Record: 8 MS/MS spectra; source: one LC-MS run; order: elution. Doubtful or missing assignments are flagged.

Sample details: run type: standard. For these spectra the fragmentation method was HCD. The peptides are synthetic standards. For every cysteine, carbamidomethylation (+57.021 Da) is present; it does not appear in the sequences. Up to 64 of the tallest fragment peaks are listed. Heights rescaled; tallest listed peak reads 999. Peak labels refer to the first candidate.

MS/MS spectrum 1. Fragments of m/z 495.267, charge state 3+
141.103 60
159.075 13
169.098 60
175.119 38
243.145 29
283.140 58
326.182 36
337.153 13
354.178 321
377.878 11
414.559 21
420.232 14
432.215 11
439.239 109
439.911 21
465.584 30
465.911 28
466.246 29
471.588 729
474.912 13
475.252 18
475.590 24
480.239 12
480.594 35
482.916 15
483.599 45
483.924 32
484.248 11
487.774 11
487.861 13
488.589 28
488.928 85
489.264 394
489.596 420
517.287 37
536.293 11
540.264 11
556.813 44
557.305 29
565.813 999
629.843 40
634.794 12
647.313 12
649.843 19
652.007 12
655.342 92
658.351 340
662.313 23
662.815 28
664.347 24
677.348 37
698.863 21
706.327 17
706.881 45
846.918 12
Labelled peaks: y_1 at 175.119, y_9(2+) at 517.287, y_10(2+) at 565.813, y_11(2+) at 629.843, y_11(3+) at 420.232, y_12(2+) at 658.351, y_12(3+) at 439.239, y_13(2+) at 706.881, y_13(3+) at 471.588, b_2 at 169.098, b_4 at 354.178, b_13(2+) at 655.342, y_10-H2O(2+) at 556.813, y_10-NH3(2+) at 557.305, y_12-NH3(2+) at 649.843, b_4-NH3 at 337.153, a_2 at 141.103, a_4 at 326.182, precursor-H2O(3+) at 489.264, precursor-NH3(3+) at 489.596, int. PGQ at 283.140
Top candidate: APGQPPSRGAAYRR
P(correct): 90%
Backbone bonds with an ion: 6 of 13

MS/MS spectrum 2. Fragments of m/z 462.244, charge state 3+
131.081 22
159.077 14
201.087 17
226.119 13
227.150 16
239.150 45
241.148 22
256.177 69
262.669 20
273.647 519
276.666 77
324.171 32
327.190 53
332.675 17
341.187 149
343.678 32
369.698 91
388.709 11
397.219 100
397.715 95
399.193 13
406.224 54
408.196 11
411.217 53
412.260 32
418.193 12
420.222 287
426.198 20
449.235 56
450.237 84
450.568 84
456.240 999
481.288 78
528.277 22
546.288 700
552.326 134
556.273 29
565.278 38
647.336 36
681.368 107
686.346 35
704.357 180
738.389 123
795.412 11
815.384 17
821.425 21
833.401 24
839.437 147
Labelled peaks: y_5 at 449.235, y_6 at 546.288, y_6(2+) at 273.647, y_7 at 647.336, y_7(2+) at 324.171, y_8 at 704.357, y_9 at 833.401, y_12(2+) at 565.278, b_2 at 256.177, b_4 at 481.288, b_4(2+) at 241.148, b_5 at 552.326, b_5(2+) at 276.666, b_6 at 681.368, b_6(2+) at 341.187, b_7 at 738.389, b_7(2+) at 369.698, b_8 at 839.437, b_8(2+) at 420.222, y_6-H2O at 528.277, y_8-H2O at 686.346, y_8-H2O(2+) at 343.678, y_9-H2O at 815.384, y_9-H2O(2+) at 408.196, y_12-H2O(2+) at 556.273, b_2-NH3 at 239.150, b_6-NH3(2+) at 332.675, b_8-H2O at 821.425, b_8-H2O(2+) at 411.217, precursor-H2O(3+) at 456.240, int. GT-CO at 131.081, int. GT at 159.077, int. AE at 201.087, int. PQ at 226.119, int. PQAE at 426.198
Top candidate: VRPQAEGTPGSTGK
P(correct): 99%
Backbone bonds with an ion: 7 of 13

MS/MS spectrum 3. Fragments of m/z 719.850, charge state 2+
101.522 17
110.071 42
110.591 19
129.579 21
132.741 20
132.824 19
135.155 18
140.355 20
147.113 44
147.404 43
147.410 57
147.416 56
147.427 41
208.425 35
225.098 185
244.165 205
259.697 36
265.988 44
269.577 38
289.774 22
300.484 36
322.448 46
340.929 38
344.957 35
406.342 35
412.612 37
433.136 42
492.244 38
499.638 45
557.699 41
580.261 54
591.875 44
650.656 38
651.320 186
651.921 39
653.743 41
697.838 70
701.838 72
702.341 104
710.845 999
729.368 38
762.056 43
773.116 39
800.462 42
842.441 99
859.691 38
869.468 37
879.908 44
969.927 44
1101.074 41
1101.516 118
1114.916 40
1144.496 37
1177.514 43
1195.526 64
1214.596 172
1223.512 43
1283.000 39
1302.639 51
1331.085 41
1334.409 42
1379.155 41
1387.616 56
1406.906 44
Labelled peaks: y_1 at 147.113, y_2 at 244.165, y_8 at 842.441, y_11 at 1101.516, y_12 at 1214.596, y_13(2+) at 651.320, b_2 at 225.098, b_12 at 1195.526, b_12-H2O at 1177.514, precursor-H2O(2+) at 710.845, H immonium at 110.071
Top candidate: HSLGSDHSSVSTPK
P(correct): 90%
Backbone bonds with an ion: 6 of 13

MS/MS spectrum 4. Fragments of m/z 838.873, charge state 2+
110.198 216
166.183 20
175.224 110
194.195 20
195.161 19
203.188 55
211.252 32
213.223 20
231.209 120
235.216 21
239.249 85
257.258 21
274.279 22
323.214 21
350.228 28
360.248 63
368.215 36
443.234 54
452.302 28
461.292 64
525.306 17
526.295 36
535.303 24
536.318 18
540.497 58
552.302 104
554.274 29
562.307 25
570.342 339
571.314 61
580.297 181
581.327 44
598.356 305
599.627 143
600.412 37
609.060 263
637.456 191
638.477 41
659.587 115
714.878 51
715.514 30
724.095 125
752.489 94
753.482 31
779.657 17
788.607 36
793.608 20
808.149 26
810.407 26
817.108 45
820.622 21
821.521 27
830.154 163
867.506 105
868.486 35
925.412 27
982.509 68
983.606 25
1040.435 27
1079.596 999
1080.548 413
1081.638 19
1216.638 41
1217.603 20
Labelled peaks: none made
Top candidate: TEETHPDDDSYIVR
P(correct): 60%
Could also be: something unlisted, 40%

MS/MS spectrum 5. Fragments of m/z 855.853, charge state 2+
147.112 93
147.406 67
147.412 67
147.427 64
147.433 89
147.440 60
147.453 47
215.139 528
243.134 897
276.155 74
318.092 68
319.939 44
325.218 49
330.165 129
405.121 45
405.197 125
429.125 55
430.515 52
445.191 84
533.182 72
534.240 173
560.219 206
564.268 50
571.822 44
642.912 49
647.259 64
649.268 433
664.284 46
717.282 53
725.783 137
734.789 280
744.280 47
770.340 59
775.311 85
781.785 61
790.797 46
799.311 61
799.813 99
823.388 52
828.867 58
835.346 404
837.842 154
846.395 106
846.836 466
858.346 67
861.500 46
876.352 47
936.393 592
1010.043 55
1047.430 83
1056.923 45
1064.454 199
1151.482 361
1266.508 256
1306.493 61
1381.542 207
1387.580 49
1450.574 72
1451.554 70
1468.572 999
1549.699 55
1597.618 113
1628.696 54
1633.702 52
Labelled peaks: y_1 at 147.112, y_2 at 276.155, y_3 at 405.197, y_4 at 534.240, y_5 at 649.268, y_6 at 835.346, y_7 at 936.393, y_8 at 1064.454, y_9 at 1151.482, y_10 at 1266.508, y_11 at 1381.542, y_12 at 1468.572, y_12(2+) at 734.789, y_13 at 1597.618, y_13(2+) at 799.311, b_2 at 243.134, b_3 at 330.165, b_4 at 445.191, b_5 at 560.219, b_7 at 775.311, b_8 at 876.352, b_11 at 1306.493, y_8-NH3 at 1047.430, y_12-NH3 at 1451.554, y_12-H2O(2+) at 725.783, y_13-NH3(2+) at 790.797, b_8-H2O at 858.346, a_2 at 215.139, int. SDD at 318.092, int. SDDS at 405.121, y_13(2+) M+1 at 799.813
Top candidate: IESDDSQTWDEEEK
P(correct): 99%
Backbone bonds with an ion: 13 of 13

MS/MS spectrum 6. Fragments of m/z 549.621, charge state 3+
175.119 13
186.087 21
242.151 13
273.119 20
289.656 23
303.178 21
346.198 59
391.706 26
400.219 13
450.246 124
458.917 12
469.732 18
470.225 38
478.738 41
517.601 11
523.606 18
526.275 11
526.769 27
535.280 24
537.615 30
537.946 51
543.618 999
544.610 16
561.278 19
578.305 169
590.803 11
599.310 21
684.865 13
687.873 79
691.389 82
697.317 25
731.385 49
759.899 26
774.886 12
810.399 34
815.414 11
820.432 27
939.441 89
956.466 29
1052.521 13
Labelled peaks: y_1 at 175.119, y_2 at 303.178, y_3 at 450.246, y_4 at 578.305, y_4(2+) at 289.656, y_5 at 691.389, y_5(2+) at 346.198, y_6 at 820.432, y_11(2+) at 687.873, y_11(3+) at 458.917, y_12(2+) at 731.385, y_13(2+) at 759.899, b_2 at 186.087, b_3 at 273.119, b_6 at 599.310, b_9 at 956.466, b_9(2+) at 478.738, b_10(2+) at 535.280, y_4-NH3 at 561.278, b_7-NH3 at 697.317, b_8-NH3 at 810.399, b_9-NH3 at 939.441, b_9-H2O(2+) at 469.732, b_9-NH3(2+) at 470.225, b_10-NH3 at 1052.521, b_10-H2O(2+) at 526.275, b_10-NH3(2+) at 526.769, precursor-H2O(3+) at 543.618, int. IQ at 242.151
Top candidate: QGSPTKDIEIQFQR
P(correct): 99%
Backbone bonds with an ion: 10 of 13

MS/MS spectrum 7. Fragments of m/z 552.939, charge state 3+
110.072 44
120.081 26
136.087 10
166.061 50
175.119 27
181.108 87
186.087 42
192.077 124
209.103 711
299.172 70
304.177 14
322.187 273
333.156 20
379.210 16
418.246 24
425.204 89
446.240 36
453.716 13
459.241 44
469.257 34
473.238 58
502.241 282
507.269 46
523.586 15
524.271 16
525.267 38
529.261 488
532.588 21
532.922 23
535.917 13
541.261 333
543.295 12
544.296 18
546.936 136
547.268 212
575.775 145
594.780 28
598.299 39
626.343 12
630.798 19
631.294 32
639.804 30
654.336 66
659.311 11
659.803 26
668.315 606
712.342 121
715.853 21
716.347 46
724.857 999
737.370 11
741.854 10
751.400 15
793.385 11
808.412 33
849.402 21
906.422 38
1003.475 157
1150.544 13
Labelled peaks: y_1 at 175.119, y_3 at 469.257, y_4 at 598.299, y_5 at 712.342, y_6 at 849.402, y_6(2+) at 425.204, y_7 at 906.422, y_7(2+) at 453.716, y_8 at 1003.475, y_8(2+) at 502.241, y_9 at 1150.544, y_9(2+) at 575.775, y_10(2+) at 639.804, y_12(2+) at 724.857, y_13(2+) at 793.385, y_13(3+) at 529.261, b_2 at 209.103, b_3 at 322.187, b_4 at 379.210, b_5 at 507.269, b_6 at 654.336, b_8 at 808.412, b_9(2+) at 473.238, b_11(2+) at 594.780, b_12(2+) at 668.315, b_13(2+) at 741.854, y_10-H2O(2+) at 630.798, y_10-NH3(2+) at 631.294, y_12-H2O(2+) at 715.853, y_12-NH3(2+) at 716.347, b_3-H2O at 304.177, b_12-H2O(2+) at 659.311, b_12-NH3(2+) at 659.803, a_2 at 181.108, a_6 at 626.343, precursor-H2O(3+) at 546.936, precursor-NH3(3+) at 547.268, int. GQ at 186.087, int. LGQ at 299.172, int. GQF at 333.156, int. LGQF at 446.240, H immonium at 110.072, F immonium at 120.081
Top candidate: AHLGQFPGHNEFFR
P(correct): 99%
Backbone bonds with an ion: 13 of 13

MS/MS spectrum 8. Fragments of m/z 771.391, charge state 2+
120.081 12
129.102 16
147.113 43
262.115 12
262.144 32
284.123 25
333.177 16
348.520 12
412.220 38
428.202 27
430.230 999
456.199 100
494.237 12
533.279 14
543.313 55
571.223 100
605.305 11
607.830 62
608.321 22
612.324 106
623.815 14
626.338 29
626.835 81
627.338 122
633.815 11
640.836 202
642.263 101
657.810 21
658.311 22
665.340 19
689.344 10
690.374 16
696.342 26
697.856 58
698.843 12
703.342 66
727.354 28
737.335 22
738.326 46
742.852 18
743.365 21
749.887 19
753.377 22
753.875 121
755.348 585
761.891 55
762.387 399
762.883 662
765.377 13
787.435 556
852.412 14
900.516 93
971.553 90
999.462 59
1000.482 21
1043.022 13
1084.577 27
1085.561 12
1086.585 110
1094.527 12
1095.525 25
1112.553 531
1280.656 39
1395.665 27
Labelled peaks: y_1 at 147.113, y_2 at 262.144, y_3 at 333.177, y_4 at 430.230, y_5 at 543.313, y_6 at 690.374, y_7 at 787.435, y_8 at 900.516, y_9 at 971.553, y_10 at 1086.585, y_11(2+) at 612.324, y_13(2+) at 697.856, b_2 at 262.115, b_4 at 456.199, b_5 at 571.223, b_6 at 642.263, b_7 at 755.348, b_8 at 852.412, b_9 at 999.462, b_10 at 1112.553, b_11(2+) at 605.305, b_12 at 1280.656, b_13 at 1395.665, y_1-H2O at 129.102, y_4-H2O at 412.220, b_7-H2O at 737.335, b_7-NH3 at 738.326, b_10-H2O at 1094.527, b_10-NH3 at 1095.525, a_4 at 428.202, a_7 at 727.354, precursor-H2O(2+) at 762.387, precursor-NH3(2+) at 762.883, int. PAD at 284.123, F immonium at 120.081
Top candidate: FNGHDALPFIPADK
P(correct): 99%
Backbone bonds with an ion: 13 of 13